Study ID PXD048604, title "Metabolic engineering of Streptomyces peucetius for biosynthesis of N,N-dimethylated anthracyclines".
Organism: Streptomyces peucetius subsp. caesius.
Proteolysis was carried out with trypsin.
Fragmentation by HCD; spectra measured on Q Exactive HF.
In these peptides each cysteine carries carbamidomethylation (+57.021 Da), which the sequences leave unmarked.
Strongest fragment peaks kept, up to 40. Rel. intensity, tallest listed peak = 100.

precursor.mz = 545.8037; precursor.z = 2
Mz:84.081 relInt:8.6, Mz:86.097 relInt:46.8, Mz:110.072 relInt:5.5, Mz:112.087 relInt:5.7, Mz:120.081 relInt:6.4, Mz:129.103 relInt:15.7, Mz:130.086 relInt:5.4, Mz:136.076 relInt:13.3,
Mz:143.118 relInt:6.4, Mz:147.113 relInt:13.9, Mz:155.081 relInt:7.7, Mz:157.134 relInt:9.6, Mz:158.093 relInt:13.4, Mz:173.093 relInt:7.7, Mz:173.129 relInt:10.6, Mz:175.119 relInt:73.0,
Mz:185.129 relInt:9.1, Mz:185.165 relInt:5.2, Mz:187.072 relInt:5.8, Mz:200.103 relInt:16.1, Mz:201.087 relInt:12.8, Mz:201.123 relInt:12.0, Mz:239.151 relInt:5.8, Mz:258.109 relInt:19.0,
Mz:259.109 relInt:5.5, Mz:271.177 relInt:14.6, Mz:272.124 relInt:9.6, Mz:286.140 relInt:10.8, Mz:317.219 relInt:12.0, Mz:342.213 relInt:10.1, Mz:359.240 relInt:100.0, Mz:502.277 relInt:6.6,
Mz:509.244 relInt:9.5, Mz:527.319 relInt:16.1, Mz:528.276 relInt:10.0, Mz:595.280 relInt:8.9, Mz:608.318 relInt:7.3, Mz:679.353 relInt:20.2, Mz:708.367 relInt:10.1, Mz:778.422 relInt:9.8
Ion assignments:
175.119 y1
509.244 y5
608.318 y6
679.353 y7
778.422 y8
200.103 b3
158.093 y1-NH3
86.097 immonium L/I
112.087 immonium R-NH3
136.076 immonium Y
Assignment: GAALVAVGGYGR
Assignment confidence: very strong
Chemical formula: C48H79N15O14
Calculated mass: 1089.5931 Da
Bond coverage: 6 of 11
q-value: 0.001
Source protein: Bifunctional uridylyltransferase/uridylyl-removing enzyme (glnD, A0ABY6ID73)
Measured neutral mass: 1089.593 Da
Residues whose order the peaks leave open: G1-A3, G8-G11